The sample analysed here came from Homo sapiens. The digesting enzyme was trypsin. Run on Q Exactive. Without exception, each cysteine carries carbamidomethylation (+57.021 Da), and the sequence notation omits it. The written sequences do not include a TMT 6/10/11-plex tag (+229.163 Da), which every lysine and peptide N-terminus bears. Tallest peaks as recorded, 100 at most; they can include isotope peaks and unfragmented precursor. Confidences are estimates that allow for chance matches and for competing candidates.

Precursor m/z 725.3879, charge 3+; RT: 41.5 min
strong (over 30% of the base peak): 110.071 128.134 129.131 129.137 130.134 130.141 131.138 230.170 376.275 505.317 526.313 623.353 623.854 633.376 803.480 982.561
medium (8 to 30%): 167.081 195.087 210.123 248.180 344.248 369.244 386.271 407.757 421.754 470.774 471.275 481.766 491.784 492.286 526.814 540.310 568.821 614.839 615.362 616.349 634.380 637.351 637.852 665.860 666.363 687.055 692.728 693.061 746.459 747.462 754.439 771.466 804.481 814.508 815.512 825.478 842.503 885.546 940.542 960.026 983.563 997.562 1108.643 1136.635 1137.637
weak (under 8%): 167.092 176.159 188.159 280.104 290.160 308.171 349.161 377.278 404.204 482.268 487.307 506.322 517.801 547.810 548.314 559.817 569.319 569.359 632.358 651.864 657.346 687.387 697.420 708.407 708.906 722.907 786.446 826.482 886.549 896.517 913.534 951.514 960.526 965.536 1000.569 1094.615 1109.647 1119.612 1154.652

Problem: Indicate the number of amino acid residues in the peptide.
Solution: It contains 16 residues.

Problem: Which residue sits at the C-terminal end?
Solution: Lysine (K)

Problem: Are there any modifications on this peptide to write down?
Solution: Yes. To report: phosphorylation on S8.

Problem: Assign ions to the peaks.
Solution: 110.07 (imm. H), 129.14 (reporter ion), 803.48 (y5), 129.13 (reporter ion), 128.13 (reporter ion), 130.14 (reporter ion), 131.14 (reporter ion), 130.13 (reporter ion), 633.38 (y3), 230.17 (whole tag), 376.28 (y1), 505.32 (y2), 982.56 (b8-H3PO4), 665.86 (b12-H3PO4++), 491.78 (b8-H3PO4++), 746.46 (y4), 1136.64 (b10-H3PO4), 195.09 (internal-GH), 814.51 (a6), 804.48 (y5 13C), 616.35 (y3-NH3), 666.36 (b12-H3PO4++ 13C), 637.35 (b11-H3PO4++), 885.55 (a7), 693.06 (p-H3PO4+++ 13C), 983.56 (b8-H3PO4 13C), 1137.64 (b10-H3PO4 13C), 568.82 (b10-H3PO4++), 754.44 (b5-NH3), 470.77 (y6++), 842.50 (b6), 825.48 (b6-NH3), 386.27 (b1), 634.38 (y3 13C), 492.29 (b8-H3PO4++ 13C), 615.36 (y3-H2O), 637.85 (b11-H3PO4++ 13C), 540.31 (b9-H3PO4++), 747.46 (y4 13C), 692.73 (p-H3PO4+++), 421.75 (b6++), 997.56 (y7), 940.54 (y6), 771.47 (b5), 471.28 (y6++ 13C), 815.51 (a6 13C), 167.09 (internal-GH-CO), 569.32 (b10-H3PO4++ 13C), 547.81 (y8++), 569.36 (b3-NH3), 886.55 (a7 13C), 913.53 (b7), 1094.62 (y8), 697.42 (b4-NH3), 308.17 (internal-HGI), 377.28 (y1 13C), 487.31 (y2-H2O), 548.31 (y8++ 13C), 896.52 (b7-NH3), 349.16 (internal-PGHG), 826.48 (b6-NH3 13C), 506.32 (y2 13C)

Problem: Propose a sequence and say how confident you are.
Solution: RVTQGAAS[Phospho]PGHGIQEK
Confidence in the match: 0.99

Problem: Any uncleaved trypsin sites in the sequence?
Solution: Count: 1. Location: after R1.

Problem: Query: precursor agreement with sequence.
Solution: Since the calculated m/z is 725.3876, the error works out to +0.4 ppm.

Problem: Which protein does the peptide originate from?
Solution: Sp110 nuclear body protein (SP110, Q9HB58), residues 373 to 388.